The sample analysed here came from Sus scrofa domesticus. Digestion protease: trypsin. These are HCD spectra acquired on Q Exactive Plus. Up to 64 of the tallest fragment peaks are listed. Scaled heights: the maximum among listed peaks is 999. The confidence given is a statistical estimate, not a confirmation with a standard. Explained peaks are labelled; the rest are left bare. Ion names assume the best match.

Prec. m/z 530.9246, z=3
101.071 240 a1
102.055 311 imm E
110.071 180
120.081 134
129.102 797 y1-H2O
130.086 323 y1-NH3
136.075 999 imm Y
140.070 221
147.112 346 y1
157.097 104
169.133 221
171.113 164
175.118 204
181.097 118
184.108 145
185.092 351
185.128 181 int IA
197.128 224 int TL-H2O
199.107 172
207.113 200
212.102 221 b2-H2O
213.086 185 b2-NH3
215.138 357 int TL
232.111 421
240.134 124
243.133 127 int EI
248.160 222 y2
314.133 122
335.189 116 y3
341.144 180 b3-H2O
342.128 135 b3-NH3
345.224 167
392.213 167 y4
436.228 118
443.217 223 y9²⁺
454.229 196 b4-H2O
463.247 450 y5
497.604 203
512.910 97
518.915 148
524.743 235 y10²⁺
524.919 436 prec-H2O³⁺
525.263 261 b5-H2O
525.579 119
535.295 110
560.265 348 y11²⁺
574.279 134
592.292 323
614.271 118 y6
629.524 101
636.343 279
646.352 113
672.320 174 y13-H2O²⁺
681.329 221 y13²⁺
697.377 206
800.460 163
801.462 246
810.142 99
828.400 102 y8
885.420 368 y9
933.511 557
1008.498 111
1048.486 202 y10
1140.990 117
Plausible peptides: {"QTEIAYGTLEAGSTK and a sodium ion in place of a proton (+21.982 Da), position not fixed by the fragments": "90%"}
Observed mass: 1589.752 Da